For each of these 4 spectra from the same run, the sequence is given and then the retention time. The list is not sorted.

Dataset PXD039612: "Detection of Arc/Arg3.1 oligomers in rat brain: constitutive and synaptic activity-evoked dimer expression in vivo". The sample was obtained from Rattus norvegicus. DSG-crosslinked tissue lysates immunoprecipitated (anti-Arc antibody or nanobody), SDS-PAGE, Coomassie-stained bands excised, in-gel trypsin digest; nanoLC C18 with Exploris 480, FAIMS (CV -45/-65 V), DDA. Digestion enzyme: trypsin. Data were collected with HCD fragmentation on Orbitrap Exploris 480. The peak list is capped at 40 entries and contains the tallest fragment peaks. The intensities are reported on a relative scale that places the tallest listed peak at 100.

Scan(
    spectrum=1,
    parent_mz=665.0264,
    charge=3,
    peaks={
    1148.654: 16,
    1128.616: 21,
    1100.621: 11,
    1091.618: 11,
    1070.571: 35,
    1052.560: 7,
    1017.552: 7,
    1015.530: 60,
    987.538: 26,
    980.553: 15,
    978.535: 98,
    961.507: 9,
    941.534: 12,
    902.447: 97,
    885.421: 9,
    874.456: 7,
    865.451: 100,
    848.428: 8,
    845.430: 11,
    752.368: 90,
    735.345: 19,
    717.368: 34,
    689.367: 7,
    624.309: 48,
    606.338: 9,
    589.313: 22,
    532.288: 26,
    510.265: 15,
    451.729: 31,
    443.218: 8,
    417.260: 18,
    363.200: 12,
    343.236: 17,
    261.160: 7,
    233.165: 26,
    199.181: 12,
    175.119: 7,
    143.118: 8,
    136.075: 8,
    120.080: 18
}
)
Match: RLFN[+0.9840]GQQGIIIQNFSTR [0.98]
Matched peaks: imm(F) at 120.080, y1 at 175.119, internal LF-CO at 233.165, internal LF at 261.160, y3 at 363.200, b3 at 417.260, b8-NH3++ at 443.218, b8++ at 451.729, y4 at 510.265, b4 at 532.288, b5 at 589.313, y5 at 624.309, b6 at 717.368, y6-NH3 at 735.345, y6 at 752.368, b7 at 845.430, y7-NH3 at 848.428, y7 at 865.451, a8 at 874.456, b8-NH3 at 885.421, b8 at 902.447, y8-NH3 at 961.507, y8 at 978.535, a9 at 987.538, b9 at 1015.530, y9 at 1091.618, a10 at 1100.621, b10 at 1128.616
Eluted at 73.5 min

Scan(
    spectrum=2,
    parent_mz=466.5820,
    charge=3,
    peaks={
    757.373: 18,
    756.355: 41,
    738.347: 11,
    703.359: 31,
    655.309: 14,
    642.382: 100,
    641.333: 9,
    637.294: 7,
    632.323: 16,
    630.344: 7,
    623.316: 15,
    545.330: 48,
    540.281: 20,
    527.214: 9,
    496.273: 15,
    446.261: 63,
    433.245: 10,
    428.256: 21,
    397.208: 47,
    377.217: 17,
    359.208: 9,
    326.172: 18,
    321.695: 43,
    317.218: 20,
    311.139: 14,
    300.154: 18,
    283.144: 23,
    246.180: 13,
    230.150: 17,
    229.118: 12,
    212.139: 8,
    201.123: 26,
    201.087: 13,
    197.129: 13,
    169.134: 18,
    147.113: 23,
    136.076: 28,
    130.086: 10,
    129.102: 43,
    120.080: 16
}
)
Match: TKFYTDPVEAVK [0.99]
Matched peaks: imm(F) at 120.080, y1-H2O at 129.102, y1-NH3 at 130.086, imm(Y) at 136.076, y1 at 147.113, internal PV-CO at 169.134, internal PV at 197.129, internal EA at 201.087, internal VE-CO at 201.123, b2-H2O at 212.139, internal VE at 229.118, b2 at 230.150, y2 at 246.180, internal FY-CO at 283.144, internal VEA at 300.154, internal FY at 311.139, y3 at 317.218, y6++ at 321.695, internal PVE at 326.172, b3-H2O at 359.208, b3 at 377.217, internal PVEA at 397.208, y4 at 446.261, internal PVEAV at 496.273, internal FYTD at 527.214, b4 at 540.281, y5 at 545.330, b5-H2O at 623.316, b5 at 641.333, y6 at 642.382, b6-H2O at 738.347, b6 at 756.355
Eluted at 39.8 min

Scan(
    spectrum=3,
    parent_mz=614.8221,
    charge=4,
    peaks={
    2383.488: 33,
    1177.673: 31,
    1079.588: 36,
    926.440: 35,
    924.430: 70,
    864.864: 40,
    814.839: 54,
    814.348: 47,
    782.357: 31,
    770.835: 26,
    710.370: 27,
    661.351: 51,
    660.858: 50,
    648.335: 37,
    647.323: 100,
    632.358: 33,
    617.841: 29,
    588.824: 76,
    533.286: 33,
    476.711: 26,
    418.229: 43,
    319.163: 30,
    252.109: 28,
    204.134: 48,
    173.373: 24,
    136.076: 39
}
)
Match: NHPALNYNIVSGPPTHNIVVN[+0.9840]GK [0.99]
Matched peaks: imm(Y) at 136.076, y2 at 204.134, b2 at 252.109, y3 at 319.163, y4 at 418.229, b5 at 533.286, y11++ at 588.824, b6 at 647.323, y13++ at 660.858, y14++ at 710.370, b8 at 924.430, y10 at 1079.588
Eluted at 54.2 min

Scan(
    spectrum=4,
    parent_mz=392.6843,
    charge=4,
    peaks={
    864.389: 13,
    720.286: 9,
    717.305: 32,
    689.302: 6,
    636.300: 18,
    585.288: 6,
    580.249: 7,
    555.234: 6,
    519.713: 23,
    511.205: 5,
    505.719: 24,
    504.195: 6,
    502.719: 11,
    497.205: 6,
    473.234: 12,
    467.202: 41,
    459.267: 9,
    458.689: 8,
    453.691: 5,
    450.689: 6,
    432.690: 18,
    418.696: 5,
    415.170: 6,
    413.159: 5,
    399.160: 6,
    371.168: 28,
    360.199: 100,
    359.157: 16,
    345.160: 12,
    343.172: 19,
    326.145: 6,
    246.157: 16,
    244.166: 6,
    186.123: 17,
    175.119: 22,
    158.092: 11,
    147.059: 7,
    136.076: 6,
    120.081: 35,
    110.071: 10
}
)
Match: NVHDNHFC[+71.0371]AVNAR [0.90]
Matched peaks: imm(H) at 110.071, imm(F) at 120.081, y1-NH3 at 158.092, y1 at 175.119, a2 at 186.123, y2 at 246.157, y3-NH3 at 343.172, internal C[+71.0371]AV at 345.160, b6++ at 359.157, y3 at 360.199, b7++ at 432.690, y4 at 459.267, internal HDNH at 504.195, b8-NH3++ at 511.205, b8++ at 519.713, b9++ at 555.234, b5 at 580.249, b6 at 717.305
Eluted at 18.0 min